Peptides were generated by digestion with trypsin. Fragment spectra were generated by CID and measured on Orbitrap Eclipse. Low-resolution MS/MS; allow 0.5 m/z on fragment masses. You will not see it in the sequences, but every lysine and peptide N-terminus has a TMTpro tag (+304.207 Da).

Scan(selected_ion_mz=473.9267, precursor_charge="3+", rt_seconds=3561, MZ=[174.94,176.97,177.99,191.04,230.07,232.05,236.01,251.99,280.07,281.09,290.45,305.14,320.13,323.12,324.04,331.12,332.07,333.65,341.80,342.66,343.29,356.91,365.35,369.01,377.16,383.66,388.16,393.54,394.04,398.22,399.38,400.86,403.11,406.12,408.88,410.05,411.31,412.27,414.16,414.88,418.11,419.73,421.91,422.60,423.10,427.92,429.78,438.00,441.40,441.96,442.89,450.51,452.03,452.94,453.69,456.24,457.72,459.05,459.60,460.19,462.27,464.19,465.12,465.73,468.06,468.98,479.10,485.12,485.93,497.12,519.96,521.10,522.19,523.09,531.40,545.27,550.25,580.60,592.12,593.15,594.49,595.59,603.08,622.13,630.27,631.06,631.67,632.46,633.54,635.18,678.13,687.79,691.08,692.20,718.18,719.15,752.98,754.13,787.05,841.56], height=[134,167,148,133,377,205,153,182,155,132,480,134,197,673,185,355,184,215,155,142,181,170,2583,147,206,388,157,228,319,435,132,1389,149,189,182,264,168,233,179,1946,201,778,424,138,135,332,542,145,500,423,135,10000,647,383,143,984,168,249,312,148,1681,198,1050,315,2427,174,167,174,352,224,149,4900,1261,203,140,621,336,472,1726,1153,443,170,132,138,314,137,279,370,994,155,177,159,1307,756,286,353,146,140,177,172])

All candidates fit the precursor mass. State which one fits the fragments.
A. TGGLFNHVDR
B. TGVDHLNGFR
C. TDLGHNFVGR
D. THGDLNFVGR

Option C. b and y ions matched: 9 for A, 7 for B, 13 for C and 8 for D.

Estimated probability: 95%
Fragment ions: 450.51 y8^2 | 521.10 b2 | 365.35 y6^2 | 468.06 parent-H2O^3 | 414.88 b5^2 | 592.12 y5 | 691.08 b4 | 522.19 b2+i | 692.20 b4+i | 545.27 b7^2 | 331.12 y3 | 393.54 y7^2 | 232.05 y2